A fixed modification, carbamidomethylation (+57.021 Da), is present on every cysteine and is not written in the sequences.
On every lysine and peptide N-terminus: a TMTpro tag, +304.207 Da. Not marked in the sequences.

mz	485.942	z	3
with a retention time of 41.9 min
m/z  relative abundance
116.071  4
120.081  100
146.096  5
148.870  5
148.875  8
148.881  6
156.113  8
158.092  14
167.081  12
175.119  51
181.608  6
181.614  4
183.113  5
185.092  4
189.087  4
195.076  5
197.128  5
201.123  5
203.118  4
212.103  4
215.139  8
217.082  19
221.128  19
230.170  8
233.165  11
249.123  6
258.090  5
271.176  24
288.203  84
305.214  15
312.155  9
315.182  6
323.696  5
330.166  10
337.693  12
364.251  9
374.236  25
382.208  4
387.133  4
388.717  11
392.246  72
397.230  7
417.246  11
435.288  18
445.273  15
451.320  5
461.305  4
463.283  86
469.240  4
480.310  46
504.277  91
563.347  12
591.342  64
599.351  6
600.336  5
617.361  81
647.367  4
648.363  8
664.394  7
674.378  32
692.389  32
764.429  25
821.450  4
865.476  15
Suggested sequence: SAQTFLSEIR (0.99)
Modifications: only the fixed ones
Elemental formula: C58[13C]7H107N15[15N]2O20
Matched intensity: 79%
Bonds covered: 9 of 9
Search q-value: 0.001
Observed mass: 1454.804 Da
Peak assignments: 120.081: imm F, 158.092: y1-NH3, 175.119: y1, 183.113: internal LS-H2O, 189.087: internal SE-CO, 201.123: internal LS, 217.082: internal SE, 221.128: internal TF-CO, 249.123: internal TF, 271.176: y2-NH3, 288.203: y2, 305.214: cleaved tag, 312.155: internal LSE-H2O, 330.166: internal LSE, 364.251: a1, 392.246: b1, 417.246: y3, 435.288: a2, 445.273: b2-H2O, 463.283: b2, 504.277: y4, 563.347: a3, 591.342: b3, 599.351: y5-H2O, 600.336: y5-NH3, 617.361: y5, 664.394: a4, 674.378: b4-H2O, 692.389: b4, 764.429: y6, 821.450: b5-H2O, 865.476: y7

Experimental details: Sample species: Homo sapiens. Recorded for this sample: material: Merkel cell carcinoma cells. The peptides result from digestion with trypsin. The fragmentation method was HCD, and the measurements were made on Orbitrap Eclipse.